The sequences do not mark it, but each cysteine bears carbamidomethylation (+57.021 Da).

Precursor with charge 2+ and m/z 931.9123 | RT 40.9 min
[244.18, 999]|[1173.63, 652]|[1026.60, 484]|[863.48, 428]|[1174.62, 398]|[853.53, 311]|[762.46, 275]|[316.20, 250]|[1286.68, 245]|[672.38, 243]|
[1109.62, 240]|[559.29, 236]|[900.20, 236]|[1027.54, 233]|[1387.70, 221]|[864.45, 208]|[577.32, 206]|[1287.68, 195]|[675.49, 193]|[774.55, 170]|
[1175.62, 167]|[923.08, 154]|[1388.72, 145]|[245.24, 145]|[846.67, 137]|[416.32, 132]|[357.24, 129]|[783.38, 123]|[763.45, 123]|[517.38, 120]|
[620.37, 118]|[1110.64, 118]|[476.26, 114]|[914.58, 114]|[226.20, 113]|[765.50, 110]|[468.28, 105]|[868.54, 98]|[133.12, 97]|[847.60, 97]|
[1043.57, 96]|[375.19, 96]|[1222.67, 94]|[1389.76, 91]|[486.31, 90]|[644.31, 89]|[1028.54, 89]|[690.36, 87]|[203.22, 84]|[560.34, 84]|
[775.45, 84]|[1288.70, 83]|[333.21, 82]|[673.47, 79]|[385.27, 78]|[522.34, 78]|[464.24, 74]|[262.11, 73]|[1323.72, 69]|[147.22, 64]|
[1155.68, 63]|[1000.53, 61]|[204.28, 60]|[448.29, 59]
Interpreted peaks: 147.22 [y(1)]; 244.18 [y(2)]; 416.32 [y(4)]; 517.38 [y(5)]; 675.49 [y(7)]; 762.46 [y(8)]; 863.48 [y(9)]; 1026.60 [y(10)]; 1173.63 [y(11)]; 1286.68 [y(12)]; 1387.70 [y(13)]; 774.55 [y(14)(2+)]; 203.22 [b(2)]; 316.20 [b(3)]; 476.26 [b(4)]; 577.32 [b(5)]; 690.36 [b(6)]; 1000.53 [b(8)]; 226.20 [y(2)-18]; 1155.68 [y(11)-18]; 559.29 [b(5)-18]; 672.38 [b(6)-18]; 448.29 [a(4)]; 923.08 [p-18(2+)]; 560.34 [b(5)-18+i]; 673.47 [b(6)-18+i]; 763.45 [y(8)+i]; 864.45 [y(9)+i]; 1027.54 [y(10)+i]; 1174.62 [y(11)+i]; 1287.68 [y(12)+i]; 1388.72 [y(13)+i]
Candidate: SDICTIM(ox)YTSGTTGDPK
ID confidence: 99%
Competing matches: -
Modifications: oxidation on M7; Elemental formula: C76H123N19O31S2; Bond coverage: 13 of 16; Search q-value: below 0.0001

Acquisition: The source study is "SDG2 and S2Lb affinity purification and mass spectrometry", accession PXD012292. In terms of species, the sample is from Arabidopsis thaliana. The sample: material: seedlings; time: 10 days old. The protein sample was treated with trypsin for digestion. The instrument was Orbitrap Fusion. Fragment tolerance: 0.5 m/z.